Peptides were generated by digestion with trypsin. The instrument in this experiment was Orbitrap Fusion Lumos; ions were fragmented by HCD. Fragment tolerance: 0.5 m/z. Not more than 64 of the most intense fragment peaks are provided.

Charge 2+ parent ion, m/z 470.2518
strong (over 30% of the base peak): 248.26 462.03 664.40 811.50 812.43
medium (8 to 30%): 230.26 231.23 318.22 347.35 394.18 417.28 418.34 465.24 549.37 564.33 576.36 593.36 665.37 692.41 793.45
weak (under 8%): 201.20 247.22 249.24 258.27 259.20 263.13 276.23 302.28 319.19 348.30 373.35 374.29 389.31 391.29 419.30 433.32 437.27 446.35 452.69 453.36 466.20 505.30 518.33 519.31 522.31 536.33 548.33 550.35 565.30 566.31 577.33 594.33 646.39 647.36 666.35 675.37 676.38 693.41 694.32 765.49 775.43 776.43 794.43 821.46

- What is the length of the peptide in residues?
  Peptide length = 8 residues.

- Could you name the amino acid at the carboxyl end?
  Lysine, K.

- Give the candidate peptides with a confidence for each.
  KFDMAVTK (prob. 99%)

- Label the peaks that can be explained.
  347.35	y3+
418.34	y4+
549.37	y5+
664.40	y6+
811.50	y7+
276.23	b2+
391.29	b3+
522.31	b4+
593.36	b5+
692.41	b6+
793.45	b7+
230.26	y2-H2O+
231.23	y2-NH3+
646.39	y6-H2O+
647.36	y6-NH3+
258.27	b2-H2O+
259.20	b2-NH3+
373.35	b3-H2O+
374.29	b3-NH3+
505.30	b4-NH3+
576.36	b5-NH3+
675.37	b6-NH3+
775.43	b7-H2O+
765.49	a7+
248.26	y2+ or a2+
419.30	y4+ isotope
550.35	y5+ isotope
577.33	b5-NH3+ isotope
594.33	b5+ isotope
665.37	y6+ isotope
676.38	b6-NH3+ isotope
693.41	b6+ isotope
812.43	y7+ isotope

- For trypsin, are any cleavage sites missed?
  1, located after K1.

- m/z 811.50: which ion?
  That peak, m/z 811.50, is y7+: the last 7 residues (FDMAVTK), charge 1+.

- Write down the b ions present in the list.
  b2, b3, b4, b5, b6 and b7.

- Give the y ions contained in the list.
  y3, y4, y5, y6 and y7.